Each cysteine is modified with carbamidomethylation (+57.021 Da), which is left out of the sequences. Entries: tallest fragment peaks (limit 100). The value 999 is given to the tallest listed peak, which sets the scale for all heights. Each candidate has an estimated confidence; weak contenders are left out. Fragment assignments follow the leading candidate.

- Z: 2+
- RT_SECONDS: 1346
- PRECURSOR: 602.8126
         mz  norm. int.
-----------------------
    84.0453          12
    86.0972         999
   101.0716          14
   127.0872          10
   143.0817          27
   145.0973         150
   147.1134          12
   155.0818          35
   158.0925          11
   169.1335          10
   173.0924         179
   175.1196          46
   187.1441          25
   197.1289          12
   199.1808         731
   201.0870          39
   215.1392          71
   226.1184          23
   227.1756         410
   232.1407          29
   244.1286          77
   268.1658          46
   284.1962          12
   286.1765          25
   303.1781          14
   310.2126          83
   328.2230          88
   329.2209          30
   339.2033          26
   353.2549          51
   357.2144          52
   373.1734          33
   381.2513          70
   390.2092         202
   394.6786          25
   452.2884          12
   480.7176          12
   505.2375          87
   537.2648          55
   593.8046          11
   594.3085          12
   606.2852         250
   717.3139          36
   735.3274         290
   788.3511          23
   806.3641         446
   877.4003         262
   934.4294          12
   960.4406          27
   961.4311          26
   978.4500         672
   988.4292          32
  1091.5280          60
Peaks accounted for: y1 = 175.1196, y2 = 232.1407, y3 = 303.1781, y4 = 390.2092, y5 = 505.2375, y6 = 606.2852, y7 = 735.3274, y8 = 806.3641, y9 = 877.4003, y10 = 978.4500, y11 = 1091.5280, b2 = 227.1756, b3 = 328.2230, y1-NH3 = 158.0925, y7-H2O = 717.3139, y8-H2O = 788.3511, y8-H2O^2 = 394.6786, y10-H2O = 960.4406, y10-NH3 = 961.4311, y11-H2O^2 = 537.2648, b3-H2O = 310.2126, b4-H2O = 381.2513, b5-H2O = 452.2884, a2 = 199.1808, precursor-H2O^2 = 593.8046, internal AA = 143.0817, internal TA-CO = 145.0973, internal TA-H2O = 155.0818, internal TA = 173.0924, internal LT-CO = 187.1441, internal LT-H2O = 197.1289, internal AE = 201.0870, internal LT = 215.1392, internal TAA-H2O = 226.1184, internal TAA = 244.1286, internal LTA-H2O = 268.1658, internal LTA = 286.1765, internal LTAA = 357.2144, internal TAAE = 373.1734, immonium E-H2O = 84.0453, immonium L/I = 86.0972, precursor-H2O^2+i = 594.3085
Peptide call: ILTAAETDSAGR
How sure: high
Modifications: none
Theoretical neutral mass: 1203.6095 Da
Mass error: +0.9 ppm
Bond coverage: 11 of 11
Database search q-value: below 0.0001

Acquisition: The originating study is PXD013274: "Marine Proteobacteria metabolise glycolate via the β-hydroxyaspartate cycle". The sample under study is from Paracoccus denitrificans PD1222. Experimental condition: strain: PD1222; material: cells; time: mid-exponential phase; extract: SDS lysate, tryptic peptides (SP3). The peptides result from digestion with trypsin. Measurements were performed with Q Exactive as the instrument.